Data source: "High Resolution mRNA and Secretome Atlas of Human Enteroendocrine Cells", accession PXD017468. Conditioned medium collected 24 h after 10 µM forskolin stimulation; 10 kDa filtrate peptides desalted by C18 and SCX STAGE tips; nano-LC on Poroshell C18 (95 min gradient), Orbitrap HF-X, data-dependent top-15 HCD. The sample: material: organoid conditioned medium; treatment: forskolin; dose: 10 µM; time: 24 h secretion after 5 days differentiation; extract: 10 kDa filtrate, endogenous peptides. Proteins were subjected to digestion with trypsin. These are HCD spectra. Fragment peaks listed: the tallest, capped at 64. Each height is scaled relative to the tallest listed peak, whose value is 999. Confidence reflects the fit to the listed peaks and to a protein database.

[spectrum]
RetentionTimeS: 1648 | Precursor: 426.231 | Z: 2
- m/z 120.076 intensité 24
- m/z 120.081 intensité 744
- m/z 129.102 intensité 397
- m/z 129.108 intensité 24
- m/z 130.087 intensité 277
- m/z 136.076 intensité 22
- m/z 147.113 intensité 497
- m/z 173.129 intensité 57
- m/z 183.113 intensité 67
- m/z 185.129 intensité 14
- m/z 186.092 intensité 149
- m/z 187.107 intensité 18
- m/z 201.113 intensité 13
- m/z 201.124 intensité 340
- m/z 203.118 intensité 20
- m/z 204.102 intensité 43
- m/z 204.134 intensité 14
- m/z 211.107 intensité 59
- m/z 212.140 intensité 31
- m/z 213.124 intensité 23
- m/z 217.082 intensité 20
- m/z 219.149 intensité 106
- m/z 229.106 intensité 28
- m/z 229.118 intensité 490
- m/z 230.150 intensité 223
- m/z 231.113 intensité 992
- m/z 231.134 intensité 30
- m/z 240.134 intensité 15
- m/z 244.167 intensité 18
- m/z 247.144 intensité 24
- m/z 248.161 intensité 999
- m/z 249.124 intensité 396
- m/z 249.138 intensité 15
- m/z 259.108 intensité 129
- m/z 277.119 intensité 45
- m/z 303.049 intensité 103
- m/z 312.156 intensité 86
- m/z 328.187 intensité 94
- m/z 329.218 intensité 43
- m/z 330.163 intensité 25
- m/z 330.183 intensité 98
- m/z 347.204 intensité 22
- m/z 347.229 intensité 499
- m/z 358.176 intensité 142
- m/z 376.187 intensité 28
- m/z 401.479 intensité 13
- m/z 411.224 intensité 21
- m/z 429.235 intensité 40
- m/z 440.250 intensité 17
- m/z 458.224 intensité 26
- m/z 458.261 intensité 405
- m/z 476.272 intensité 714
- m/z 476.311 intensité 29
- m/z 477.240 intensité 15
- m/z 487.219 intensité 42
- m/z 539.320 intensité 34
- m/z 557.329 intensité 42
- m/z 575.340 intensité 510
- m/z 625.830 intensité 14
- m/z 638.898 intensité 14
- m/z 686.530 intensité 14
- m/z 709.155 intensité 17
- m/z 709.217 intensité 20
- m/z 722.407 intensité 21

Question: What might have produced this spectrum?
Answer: EFVEVTK, probability 99%

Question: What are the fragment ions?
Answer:
- 120.081: F immonium
- 129.102: y1-H2O
- 130.087: y1-NH3
- 147.113: y1
- 173.129: VT-CO internal
- 183.113: VT-H2O internal
- 201.124: VT internal
- 211.107: VE-H2O internal
- 219.149: FV-CO internal
- 229.118: VE internal
- 230.150: y2-H2O
- 231.134: y2-NH3
- 247.144: FV internal
- 248.161: y2
- 249.124: a2
- 259.108: b2-H2O
- 277.119: b2
- 312.156: EVT-H2O internal
- 328.187: VEV internal
- 329.218: y3-H2O
- 330.163: EVT internal
- 347.229: y3
- 358.176: b3-H2O
- 376.187: b3
- 429.235: VEVT internal
- 458.261: y4-H2O
- 476.272: y4
- 487.219: b4-H2O
- 557.329: y5-H2O
- 575.340: y5
- 722.407: y6

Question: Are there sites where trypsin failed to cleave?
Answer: None.

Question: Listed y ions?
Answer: y1, y2, y3, y4, y5 and y6.